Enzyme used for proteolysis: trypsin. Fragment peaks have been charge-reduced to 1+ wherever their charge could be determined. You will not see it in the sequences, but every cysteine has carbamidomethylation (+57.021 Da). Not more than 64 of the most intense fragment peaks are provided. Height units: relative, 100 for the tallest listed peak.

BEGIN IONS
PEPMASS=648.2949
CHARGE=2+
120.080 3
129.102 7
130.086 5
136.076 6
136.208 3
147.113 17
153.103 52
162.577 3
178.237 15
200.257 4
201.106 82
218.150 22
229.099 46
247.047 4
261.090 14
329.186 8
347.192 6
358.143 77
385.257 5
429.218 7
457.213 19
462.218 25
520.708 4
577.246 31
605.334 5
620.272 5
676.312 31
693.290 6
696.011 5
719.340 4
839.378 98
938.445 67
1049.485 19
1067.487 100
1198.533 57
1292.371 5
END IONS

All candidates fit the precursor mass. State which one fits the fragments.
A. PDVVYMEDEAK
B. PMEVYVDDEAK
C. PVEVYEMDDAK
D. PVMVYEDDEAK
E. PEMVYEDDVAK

Option: B; peptide: PMEVYVDDEAK. Matched b and y ion counts: 5 for A, 15 for B, 3 for C, 7 for D and 9 for E.

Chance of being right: 0.99
Ion assignments: 129.102 = y1-H2O; 130.086 = y1-NH3; 136.076 = immonium Y; 147.113 = y1; 201.106 = a2; 218.150 = y2; 229.099 = b2; 261.090 = int. ME; 329.186 = y3-H2O; 347.192 = y3; 358.143 = b3; 429.218 = a4; 457.213 = b4; 462.218 = y4; 577.246 = y5; 620.272 = b5; 676.312 = y6; 719.340 = b6; 839.378 = y7; 938.445 = y8; 1049.485 = y9-H2O; 1067.487 = y9; 1198.533 = y10